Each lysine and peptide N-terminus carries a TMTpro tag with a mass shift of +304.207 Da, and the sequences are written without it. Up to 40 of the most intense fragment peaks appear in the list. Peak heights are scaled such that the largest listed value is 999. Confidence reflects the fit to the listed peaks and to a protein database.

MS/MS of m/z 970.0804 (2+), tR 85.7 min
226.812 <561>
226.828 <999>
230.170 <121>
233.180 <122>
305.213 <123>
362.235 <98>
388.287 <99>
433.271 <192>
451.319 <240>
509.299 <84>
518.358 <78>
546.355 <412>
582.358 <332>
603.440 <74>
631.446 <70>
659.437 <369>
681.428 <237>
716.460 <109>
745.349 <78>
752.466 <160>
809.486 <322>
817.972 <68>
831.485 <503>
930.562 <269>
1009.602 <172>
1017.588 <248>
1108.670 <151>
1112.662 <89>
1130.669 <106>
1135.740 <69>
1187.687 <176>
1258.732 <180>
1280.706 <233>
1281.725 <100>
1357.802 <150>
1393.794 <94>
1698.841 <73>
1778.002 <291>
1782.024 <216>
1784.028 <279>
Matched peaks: tag ion (305.213); b1 (362.235); b2 (433.271); y1 (451.319); a3 (518.358); b3 (546.355); y2 (582.358); a4 (631.446); b4 (659.437); y3 (681.428); b5 (716.460); y4 (752.466); y5 (809.486); b6 (831.485); b7 (930.562); y7 (1009.602); b8 (1017.588); y8 (1108.670); b9-H2O (1112.662); b9 (1130.669); b10 (1187.687); b11 (1258.732); y10 (1280.706); b12 (1357.802); y11 (1393.794)
What it could be:
  GALLGDVSLGAVMK | 99%
Formula: C74[13C]14H153N17[15N]4O24S
Monoisotopic mass: 1938.1469 Da
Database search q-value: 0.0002
Source protein: Acetyl-CoA acyltransferase (Bd2070, Q6MLE2)
Organism: Bdellovibrio bacteriovorus

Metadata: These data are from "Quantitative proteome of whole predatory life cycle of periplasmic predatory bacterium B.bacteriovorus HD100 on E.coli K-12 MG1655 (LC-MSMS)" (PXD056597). organism=Bdellovibrio bacteriovorus HD100. Sample details: strain: HD100 and K-12 MG1655; material: cell pellet; genotype: wild type; medium: Ca/HEPES buffer. enzyme=trypsin. Spectra were acquired on Orbitrap Fusion Lumos.